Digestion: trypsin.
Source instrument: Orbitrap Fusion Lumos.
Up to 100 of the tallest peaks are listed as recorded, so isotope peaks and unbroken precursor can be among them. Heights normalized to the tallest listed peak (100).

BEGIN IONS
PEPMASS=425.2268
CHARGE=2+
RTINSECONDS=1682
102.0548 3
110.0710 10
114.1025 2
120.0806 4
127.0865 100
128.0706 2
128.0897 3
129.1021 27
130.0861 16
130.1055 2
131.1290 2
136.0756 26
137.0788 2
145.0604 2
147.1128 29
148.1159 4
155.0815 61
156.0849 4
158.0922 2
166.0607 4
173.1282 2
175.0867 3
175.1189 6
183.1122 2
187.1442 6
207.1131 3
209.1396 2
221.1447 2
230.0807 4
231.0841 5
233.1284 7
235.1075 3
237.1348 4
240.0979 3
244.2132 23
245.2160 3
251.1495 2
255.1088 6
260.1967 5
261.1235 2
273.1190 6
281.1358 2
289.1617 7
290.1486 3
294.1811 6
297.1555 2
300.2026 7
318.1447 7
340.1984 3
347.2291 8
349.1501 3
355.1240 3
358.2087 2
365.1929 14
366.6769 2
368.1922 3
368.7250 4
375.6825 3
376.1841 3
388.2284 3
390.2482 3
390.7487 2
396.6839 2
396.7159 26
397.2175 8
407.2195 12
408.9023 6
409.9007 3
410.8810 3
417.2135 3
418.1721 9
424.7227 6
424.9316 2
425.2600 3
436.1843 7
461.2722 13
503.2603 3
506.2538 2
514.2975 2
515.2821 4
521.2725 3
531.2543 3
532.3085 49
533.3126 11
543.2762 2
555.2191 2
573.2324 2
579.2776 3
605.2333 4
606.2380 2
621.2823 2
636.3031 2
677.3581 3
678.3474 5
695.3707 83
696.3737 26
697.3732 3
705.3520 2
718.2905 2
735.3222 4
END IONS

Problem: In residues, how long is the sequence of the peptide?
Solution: 8 amino acid residues.

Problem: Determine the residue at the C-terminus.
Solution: Lysine, written K.

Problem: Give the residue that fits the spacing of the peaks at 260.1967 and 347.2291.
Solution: Measured gap 87.0324 versus residue mass 87.0320: a match to serine (S).

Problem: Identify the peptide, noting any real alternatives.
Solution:
1) GPYANSIK 0.99

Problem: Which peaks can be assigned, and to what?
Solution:
- 127.0865: a2
- 695.3707: y6
- 155.0815: b2
- 532.3085: y5
- 147.1128: y1
- 129.1021: y1-H2O
- 696.3737: y6 isotope
- 396.7159: y7++
- 136.0756: immonium Y
- 130.0861: y1-NH3
- 461.2722: y4
- 533.3126: y5 isotope
- 397.2175: y7++ isotope
- 347.2291: y3
- 233.1284: internal PY-CO
- 318.1447: b3
- 436.1843: internal YANS
- 273.1190: internal ANS
- 255.1088: internal ANS-H2O
- 260.1967: y2
- 678.3474: y6-NH3
- 515.2821: y5-NH3
- 156.0849: b2 isotope
- 148.1159: y1 isotope
- 349.1501: internal YAN
- 235.1075: internal YA
- 290.1486: a3
- 128.0897: a2 isotope
- 697.3732: y6 2nd isotope
- 677.3581: y6-H2O
- 207.1131: internal YA-CO
- 137.0788: immonium Y isotope
- 130.1055: y1-H2O isotope
- 261.1235: internal PY
- 514.2975: y5-H2O
- 573.2324: b6-NH3

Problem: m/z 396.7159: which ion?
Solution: The signal at m/z 396.7159 is annotated y7++: the last 7 residues (PYANSIK), charge 2+.